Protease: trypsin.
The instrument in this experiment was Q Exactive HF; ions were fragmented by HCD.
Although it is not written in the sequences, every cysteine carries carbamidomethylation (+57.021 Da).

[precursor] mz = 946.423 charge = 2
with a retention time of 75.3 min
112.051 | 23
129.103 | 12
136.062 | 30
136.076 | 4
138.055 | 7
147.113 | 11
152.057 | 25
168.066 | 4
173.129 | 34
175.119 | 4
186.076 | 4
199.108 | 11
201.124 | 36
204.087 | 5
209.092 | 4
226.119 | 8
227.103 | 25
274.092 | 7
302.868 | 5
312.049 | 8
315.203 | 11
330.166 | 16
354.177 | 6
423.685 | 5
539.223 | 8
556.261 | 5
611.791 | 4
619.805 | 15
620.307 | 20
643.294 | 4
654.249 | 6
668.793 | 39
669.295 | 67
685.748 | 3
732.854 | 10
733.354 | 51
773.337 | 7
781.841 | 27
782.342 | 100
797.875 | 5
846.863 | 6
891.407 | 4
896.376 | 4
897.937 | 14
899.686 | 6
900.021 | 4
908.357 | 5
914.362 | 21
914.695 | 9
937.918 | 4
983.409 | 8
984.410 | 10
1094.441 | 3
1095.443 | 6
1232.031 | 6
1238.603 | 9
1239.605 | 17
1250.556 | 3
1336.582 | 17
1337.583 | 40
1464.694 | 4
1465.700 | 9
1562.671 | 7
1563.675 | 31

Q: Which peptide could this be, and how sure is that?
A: SLEPEPQQSLEDGS(ph)PAK, probability 98%

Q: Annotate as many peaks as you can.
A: 129.103 (y1-H2O), 147.113 (y1), 173.129 (a2), 201.124 (b2), 315.203 (y3), 330.166 (b3), 354.177 (int(PQQ)), 539.223 (y5), 556.261 (b5), 619.805 (y12-H3PO4++), 620.307 (y12-H3PO4++ M+1), 654.249 (y6), 668.793 (y12++), 732.854 (y14-H3PO4++), 781.841 (y14++), 896.376 (y8), 983.409 (y9), 1094.441 (y10-NH3), 1336.582 (y12), 1464.694 (y14-H3PO4), 1562.671 (y14)

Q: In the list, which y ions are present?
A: y1, y3, y5, y6, y8, y9, y12 and y14.

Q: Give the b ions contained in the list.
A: b2, b3 and b5.

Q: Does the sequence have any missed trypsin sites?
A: No site was missed.